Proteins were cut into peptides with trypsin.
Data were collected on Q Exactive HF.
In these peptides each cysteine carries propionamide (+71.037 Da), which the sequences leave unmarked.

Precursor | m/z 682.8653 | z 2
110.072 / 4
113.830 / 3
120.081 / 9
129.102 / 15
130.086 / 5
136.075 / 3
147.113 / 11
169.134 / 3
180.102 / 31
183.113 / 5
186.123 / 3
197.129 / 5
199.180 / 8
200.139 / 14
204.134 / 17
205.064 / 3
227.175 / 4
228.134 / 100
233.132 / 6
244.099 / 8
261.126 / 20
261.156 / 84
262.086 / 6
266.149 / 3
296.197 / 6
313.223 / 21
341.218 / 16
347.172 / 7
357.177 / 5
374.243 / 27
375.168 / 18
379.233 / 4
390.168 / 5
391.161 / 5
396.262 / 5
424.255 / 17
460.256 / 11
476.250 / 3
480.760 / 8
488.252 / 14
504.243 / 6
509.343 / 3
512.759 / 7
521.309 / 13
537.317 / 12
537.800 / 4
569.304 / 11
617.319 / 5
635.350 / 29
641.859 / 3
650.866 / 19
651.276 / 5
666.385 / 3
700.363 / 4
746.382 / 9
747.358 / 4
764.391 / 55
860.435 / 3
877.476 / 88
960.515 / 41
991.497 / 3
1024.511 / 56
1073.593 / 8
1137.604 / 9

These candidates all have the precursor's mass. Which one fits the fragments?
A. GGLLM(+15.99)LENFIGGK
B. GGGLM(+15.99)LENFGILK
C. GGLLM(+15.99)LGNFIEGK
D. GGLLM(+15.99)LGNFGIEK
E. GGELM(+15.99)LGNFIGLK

Chosen: A (GGLLM(+15.99)LENFIGGK). How many b and y ions match? 16 for A, 1 for B, 11 for C, 10 for D and 2 for E.

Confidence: very high
Fragment ions:
ion	m/z
F immonium	120.081
y1-H2O	129.102
y1-NH3	130.086
y1	147.113
y2-H2O	186.123
int. LL-CO	199.180
a3	200.139
y2	204.134
int. LL	227.175
b3	228.134
int. LM(+15.99)-CO	233.132
int. LM(+15.99)	261.126
y3	261.156
a4	313.223
b4	341.218
int. LEN	357.177
y4	374.243
int. M(+15.99)LE	390.168
int. ENF	391.161
b5-CH4SO	424.255
a5	460.256
y9-CH4SO++	480.760
b5	488.252
y9-NH3++	504.243
y9++	512.759
y5	521.309
y10++	569.304
y6	635.350
parent-CH4SO++	650.866
b7-CH4SO	666.385
y7-H2O	746.382
y7	764.391
y8	877.476
y9-CH4SO	960.515
b9	991.497
y9	1024.511
y10-CH4SO	1073.593
y10	1137.604